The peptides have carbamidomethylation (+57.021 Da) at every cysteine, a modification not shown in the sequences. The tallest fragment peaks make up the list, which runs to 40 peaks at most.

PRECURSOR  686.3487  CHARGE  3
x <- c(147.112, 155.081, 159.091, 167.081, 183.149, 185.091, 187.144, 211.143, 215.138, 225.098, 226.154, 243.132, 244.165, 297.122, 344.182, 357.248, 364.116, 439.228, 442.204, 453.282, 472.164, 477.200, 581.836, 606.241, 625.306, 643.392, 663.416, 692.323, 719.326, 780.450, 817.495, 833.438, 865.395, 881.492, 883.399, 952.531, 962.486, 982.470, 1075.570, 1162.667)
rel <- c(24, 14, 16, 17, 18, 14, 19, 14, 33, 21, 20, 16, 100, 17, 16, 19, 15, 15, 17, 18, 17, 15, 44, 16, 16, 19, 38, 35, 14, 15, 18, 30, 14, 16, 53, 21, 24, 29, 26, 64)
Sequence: SHTLWSNGVLESEM[+15.9949]IIPK
Probability: 99%
Modified residues: oxidation on M14; Calculated monoisotopic mass: 2056.0299 Da; Precursor mass error: -2.7 ppm; Backbone bonds with an ion: 10 of 17
Matched peaks: y2 = 244.165; b8 = 883.399; internal TL = 215.138; y7 = 833.438; b9 = 982.470; y9 = 1075.570; y8 = 962.486; y1 = 147.112; b2 = 225.098; y2-H2O = 226.154; y3 = 357.248; internal TL-CO = 187.144; internal IP-CO = 183.149; b8++ = 442.204; b5 = 625.306; imm. W = 159.091; internal LE = 243.132; internal SEM[+15.9949] = 364.116; internal SEM[+15.9949]I = 477.200; b4 = 439.228; b8-H2O = 865.395; internal IP = 211.143

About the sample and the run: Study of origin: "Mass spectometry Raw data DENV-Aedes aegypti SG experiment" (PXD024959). Species in the dataset: Aedes aegypti and Dengue virus. Proteins were digested with trypsin.